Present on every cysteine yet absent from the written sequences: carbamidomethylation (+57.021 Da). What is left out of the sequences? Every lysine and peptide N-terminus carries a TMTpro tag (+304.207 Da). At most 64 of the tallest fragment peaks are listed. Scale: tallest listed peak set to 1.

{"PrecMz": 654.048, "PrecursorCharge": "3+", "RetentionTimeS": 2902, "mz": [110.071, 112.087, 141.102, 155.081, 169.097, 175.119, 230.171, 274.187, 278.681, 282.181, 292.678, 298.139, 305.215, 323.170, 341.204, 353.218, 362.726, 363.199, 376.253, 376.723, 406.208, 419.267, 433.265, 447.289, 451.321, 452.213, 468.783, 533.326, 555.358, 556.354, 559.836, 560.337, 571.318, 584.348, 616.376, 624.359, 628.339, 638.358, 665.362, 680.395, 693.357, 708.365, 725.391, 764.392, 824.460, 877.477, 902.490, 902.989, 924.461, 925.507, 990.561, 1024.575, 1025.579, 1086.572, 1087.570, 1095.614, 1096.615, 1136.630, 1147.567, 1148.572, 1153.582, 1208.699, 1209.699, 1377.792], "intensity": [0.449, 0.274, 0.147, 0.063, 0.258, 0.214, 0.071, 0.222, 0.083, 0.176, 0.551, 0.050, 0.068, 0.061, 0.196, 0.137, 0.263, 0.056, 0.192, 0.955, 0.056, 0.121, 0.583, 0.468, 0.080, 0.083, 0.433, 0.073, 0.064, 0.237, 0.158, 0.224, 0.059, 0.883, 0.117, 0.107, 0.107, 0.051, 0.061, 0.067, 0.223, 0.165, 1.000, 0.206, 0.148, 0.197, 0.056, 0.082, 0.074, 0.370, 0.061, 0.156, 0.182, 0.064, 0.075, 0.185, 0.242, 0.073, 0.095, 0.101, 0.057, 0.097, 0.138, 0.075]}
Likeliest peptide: AAHPALAVTVPGPAEVR (confidence 0.99)
Theoretical neutral mass: 1959.1226 Da
Explained intensity: 77%
Cleavages seen: 14 of 16
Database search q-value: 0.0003
Protein match: USP6 N-terminal-like protein (USP6NL, Q92738)
Species: Homo sapiens
Measured neutral mass: 1959.122 Da
Order not fixed by the main ion series: P13-E15
Peak labels: {"110.071": "immonium H", "112.087": "immonium R-NH3", "141.102": "int(PA-CO)", "155.081": "int(PG)", "169.097": "int(PA)", "175.119": "y1", "274.187": "y2", "282.181": "int(PAL)", "292.678": "b3 2+", "298.139": "int(PAE)", "305.215": "intact tag", "323.170": "int(PGPA)", "341.204": "b4 2+", "353.218": "int(PALA)", "363.199": "y7 2+", "376.253": "b1", "376.723": "b5 2+", "433.265": "b6 2+", "447.289": "b2", "452.213": "int(PGPAE)", "468.783": "b7 2+", "556.354": "a3", "559.836": "b9-H2O 2+", "571.318": "y5", "584.348": "b3", "628.339": "y6", "708.365": "y7-NH3", "725.391": "y7", "824.460": "y8", "925.507": "y9", "1024.575": "y10", "1025.579": "y10 isotope", "1095.614": "y11", "1096.615": "y11 isotope", "1208.699": "y12", "1209.699": "y12 isotope"}

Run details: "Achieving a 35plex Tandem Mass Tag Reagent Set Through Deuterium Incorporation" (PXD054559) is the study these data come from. The sample was taken from Homo sapiens. The sample: material: cells. The digestion used trypsin. The experiment used HCD for fragmentation.